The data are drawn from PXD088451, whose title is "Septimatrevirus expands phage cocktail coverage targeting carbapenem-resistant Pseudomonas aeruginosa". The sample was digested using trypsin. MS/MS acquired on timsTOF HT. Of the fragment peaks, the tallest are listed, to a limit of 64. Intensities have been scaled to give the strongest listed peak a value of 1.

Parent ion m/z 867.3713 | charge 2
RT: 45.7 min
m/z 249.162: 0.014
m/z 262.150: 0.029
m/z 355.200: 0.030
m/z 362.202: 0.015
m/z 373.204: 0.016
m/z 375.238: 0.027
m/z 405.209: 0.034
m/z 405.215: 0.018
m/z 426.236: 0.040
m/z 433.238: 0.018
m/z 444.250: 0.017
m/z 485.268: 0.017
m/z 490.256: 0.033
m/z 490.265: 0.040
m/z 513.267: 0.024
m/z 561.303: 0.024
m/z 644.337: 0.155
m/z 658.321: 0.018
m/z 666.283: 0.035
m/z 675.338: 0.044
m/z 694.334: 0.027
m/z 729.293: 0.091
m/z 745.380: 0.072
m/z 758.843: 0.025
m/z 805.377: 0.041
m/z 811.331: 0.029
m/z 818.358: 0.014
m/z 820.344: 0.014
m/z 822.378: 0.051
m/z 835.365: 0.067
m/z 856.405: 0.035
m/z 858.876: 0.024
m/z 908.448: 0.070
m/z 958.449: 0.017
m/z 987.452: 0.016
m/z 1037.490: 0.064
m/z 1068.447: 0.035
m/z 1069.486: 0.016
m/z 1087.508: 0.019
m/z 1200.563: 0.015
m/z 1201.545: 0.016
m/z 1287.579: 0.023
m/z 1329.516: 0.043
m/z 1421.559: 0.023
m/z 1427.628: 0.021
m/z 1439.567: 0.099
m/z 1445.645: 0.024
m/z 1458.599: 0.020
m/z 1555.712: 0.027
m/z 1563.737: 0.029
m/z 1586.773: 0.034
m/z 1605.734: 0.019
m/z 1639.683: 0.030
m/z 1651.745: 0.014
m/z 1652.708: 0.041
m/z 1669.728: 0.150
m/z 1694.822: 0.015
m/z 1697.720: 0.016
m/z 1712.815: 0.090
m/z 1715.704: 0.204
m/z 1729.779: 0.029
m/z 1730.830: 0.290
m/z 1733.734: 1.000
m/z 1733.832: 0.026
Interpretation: LYQNM[Oxidation]DMM[Oxidation]NADISR (0.95)
Chemical formula: C69H112N20O26S3 | Precursor mass error: +3.6 ppm | Share of listed intensity explained: 45% | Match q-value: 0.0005 | Stretches of unproven order: L1-Y2, N4-M5, D6-M7, S13-R14
Explained peaks: 249.162 a2 | 262.150 y2 | 375.238 y3 | 405.215 b3 | 490.265 y4 | 561.303 y5 | 658.321 y6-NH3 | 666.283 b5 | 675.338 y6 | 729.293 y12++ | 822.378 y7 | 835.365 precursor-CH4SO++ | 1068.447 y9 | 1329.516 y11 | 1439.567 y12-H2O | 1733.734 precursor
Looks chimeric with: TLASASYEYTPNASQK [z=2] - 362.202 y3 | 433.238 y4 | 644.337 y6 | 745.380 y7 | 908.448 y8 | 1037.490 y9 | 1287.579 y11